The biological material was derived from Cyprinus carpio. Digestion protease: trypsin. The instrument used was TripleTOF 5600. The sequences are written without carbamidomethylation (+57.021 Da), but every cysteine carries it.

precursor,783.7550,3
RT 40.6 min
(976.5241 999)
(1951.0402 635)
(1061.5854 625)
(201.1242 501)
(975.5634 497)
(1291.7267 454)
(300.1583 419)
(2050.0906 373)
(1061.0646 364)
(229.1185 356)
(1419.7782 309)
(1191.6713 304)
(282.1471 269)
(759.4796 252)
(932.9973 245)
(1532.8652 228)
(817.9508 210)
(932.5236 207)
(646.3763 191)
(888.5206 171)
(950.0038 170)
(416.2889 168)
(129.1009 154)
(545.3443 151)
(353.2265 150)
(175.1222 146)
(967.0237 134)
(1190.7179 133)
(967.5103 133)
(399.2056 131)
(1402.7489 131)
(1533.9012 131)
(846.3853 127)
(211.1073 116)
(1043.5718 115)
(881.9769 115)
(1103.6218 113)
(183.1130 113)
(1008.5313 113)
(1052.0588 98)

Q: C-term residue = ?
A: Arginine, i.e. R.

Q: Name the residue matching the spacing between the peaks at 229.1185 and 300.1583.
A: Observed difference: 71.0398. Matching residue: alanine (A). Residue mass: 71.0371.

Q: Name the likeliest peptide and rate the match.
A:
- EVAVSTETLQTSKSEITELKR	confident

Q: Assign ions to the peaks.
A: 175.1222 -> y1, 545.3443 -> y4, 646.3763 -> y5, 759.4796 -> y6, 888.5206 -> y7, 975.5634 -> y8, 1103.6218 -> y9, 1291.7267 -> y11, 1419.7782 -> y12, 1532.8652 -> y13, 881.9769 -> y15++, 1951.0402 -> y17, 2050.0906 -> y18, 1061.0646 -> y19++, 229.1185 -> b2, 300.1583 -> b3, 1402.7489 -> y12-NH3, 967.0237 -> y17-H2O++, 967.5103 -> y17-NH3++, 1052.0588 -> y19-H2O++, 211.1073 -> b2-H2O, 282.1471 -> b3-H2O, 201.1242 -> a2

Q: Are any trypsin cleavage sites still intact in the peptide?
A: n = 2; after K13 and K20.

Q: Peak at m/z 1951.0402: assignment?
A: What appears at m/z 1951.0402 is y17, namely the last 17 residues (STETLQTSKSEITELKR), charge 1+.

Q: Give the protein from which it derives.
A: Keratin, type I cytoskeletal 13-like (LOC109106327, A0A8C2KHW3), residues 315 to 335; it is shared, with other genes numbering 2.

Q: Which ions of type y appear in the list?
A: y1, y4, y5, y6, y7, y8, y9, y11, y12, y13, y15, y17, y18 and y19.